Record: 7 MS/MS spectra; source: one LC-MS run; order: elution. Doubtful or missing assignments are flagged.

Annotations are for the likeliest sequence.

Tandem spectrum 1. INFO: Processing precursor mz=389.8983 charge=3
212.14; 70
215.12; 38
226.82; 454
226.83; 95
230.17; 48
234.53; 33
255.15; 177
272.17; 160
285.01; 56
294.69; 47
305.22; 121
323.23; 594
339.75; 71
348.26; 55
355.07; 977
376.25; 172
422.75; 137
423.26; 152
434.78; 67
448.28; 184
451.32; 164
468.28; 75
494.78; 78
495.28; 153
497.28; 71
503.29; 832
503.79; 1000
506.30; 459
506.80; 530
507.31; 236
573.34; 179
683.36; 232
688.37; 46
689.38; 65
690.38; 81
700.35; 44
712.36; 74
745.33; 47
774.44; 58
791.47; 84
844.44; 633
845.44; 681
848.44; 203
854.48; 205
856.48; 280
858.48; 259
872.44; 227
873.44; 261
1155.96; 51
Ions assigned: none
Suggested sequence: no peptide assigned

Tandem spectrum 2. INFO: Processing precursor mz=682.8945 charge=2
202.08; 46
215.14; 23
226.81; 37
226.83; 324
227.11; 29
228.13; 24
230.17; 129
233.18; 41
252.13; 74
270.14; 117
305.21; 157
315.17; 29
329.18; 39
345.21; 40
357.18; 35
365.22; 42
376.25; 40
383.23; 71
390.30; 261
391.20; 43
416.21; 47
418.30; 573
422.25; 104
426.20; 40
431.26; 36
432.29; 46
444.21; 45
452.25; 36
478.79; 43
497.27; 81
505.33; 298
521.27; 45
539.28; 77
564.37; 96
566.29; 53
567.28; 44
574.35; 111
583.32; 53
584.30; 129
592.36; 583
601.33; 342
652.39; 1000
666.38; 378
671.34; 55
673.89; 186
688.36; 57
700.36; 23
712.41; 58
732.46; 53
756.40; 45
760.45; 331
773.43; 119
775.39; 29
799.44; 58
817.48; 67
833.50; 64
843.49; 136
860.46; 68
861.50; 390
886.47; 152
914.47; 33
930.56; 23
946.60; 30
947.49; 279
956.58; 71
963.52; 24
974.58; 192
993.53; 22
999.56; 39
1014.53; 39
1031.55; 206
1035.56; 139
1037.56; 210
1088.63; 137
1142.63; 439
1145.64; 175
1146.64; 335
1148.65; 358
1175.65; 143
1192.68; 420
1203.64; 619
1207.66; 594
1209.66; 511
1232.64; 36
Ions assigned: none
Suggested sequence: none found

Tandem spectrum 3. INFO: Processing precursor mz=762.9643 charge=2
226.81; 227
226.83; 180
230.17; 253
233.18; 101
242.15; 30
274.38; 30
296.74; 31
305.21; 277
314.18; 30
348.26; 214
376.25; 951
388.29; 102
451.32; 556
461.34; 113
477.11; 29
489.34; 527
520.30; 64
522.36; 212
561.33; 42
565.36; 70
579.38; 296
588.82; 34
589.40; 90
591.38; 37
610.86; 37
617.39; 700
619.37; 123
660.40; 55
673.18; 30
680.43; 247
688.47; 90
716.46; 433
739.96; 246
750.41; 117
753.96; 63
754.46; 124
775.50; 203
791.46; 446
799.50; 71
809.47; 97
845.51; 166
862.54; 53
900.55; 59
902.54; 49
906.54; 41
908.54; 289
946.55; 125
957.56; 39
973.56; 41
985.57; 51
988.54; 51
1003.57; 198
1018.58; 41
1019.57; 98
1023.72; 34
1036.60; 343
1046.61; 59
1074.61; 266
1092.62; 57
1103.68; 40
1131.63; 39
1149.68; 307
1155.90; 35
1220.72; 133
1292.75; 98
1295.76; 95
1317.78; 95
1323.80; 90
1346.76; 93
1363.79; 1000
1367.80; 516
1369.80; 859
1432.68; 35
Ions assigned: none
Suggested sequence: unknown

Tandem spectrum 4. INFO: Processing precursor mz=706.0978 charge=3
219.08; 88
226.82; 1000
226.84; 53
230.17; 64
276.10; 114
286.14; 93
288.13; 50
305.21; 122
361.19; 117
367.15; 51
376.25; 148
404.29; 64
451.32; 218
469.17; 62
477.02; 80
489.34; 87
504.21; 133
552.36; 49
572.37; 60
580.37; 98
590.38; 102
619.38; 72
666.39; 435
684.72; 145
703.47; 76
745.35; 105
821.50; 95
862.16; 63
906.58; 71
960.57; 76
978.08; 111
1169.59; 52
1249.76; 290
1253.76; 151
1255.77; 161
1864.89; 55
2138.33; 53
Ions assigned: none
Suggested sequence: unidentified

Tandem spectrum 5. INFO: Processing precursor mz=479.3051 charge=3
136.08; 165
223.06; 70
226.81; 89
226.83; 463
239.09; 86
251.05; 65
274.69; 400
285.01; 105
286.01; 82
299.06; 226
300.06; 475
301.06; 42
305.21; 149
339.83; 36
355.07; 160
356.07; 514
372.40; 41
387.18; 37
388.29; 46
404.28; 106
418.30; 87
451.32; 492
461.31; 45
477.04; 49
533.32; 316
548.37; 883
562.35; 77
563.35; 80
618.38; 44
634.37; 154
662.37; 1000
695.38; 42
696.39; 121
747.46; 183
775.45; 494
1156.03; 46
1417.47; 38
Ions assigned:
  274.69 y2^2
  305.21 whole tag
  418.30 b1
  451.32 y1
  533.32 b2
  548.37 y2
  634.37 a3
  662.37 b3
  747.46 a4
  775.45 b4
Suggested sequence: [+304.2071]-LDELIPK[+304.2071] (confidence 55%); else [+304.2071]-LDELLPK[+304.2071] (confidence 30%)
The I/L forms fit the peaks equally well.

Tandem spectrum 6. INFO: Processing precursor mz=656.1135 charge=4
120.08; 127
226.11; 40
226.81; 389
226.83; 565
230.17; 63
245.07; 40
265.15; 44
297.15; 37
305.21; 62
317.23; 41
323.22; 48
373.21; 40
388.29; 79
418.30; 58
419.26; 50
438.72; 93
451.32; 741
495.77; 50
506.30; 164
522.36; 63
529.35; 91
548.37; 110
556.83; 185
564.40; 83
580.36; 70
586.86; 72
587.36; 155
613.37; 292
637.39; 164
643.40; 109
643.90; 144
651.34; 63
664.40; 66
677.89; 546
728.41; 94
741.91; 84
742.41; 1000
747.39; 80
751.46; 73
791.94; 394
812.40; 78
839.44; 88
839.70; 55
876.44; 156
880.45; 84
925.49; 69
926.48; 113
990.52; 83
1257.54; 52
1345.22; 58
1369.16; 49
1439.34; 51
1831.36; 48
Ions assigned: none
Suggested sequence: unknown

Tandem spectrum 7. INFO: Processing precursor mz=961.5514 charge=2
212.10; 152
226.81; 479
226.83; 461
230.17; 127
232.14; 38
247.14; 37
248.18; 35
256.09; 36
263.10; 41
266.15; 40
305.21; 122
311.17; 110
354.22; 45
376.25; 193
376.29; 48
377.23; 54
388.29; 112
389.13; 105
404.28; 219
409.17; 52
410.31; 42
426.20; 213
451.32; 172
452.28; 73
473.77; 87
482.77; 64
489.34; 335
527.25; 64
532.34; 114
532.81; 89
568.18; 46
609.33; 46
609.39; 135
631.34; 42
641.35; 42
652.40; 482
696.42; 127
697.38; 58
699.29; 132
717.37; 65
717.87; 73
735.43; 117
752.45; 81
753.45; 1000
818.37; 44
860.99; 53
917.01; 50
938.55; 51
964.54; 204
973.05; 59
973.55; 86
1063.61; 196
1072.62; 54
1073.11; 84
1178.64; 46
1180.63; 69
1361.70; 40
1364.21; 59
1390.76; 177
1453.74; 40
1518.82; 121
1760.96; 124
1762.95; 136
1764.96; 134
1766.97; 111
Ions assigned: none
Suggested sequence: not identified

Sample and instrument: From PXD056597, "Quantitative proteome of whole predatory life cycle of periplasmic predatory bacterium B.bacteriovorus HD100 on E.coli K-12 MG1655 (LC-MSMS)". Organism of origin: Bdellovibrio bacteriovorus HD100. Sample conditions: strain: HD100 and K-12 MG1655; material: cell pellet; genotype: wild type; medium: Ca/HEPES buffer. Proteins were digested with trypsin. The spectra were recorded on Orbitrap Fusion Lumos.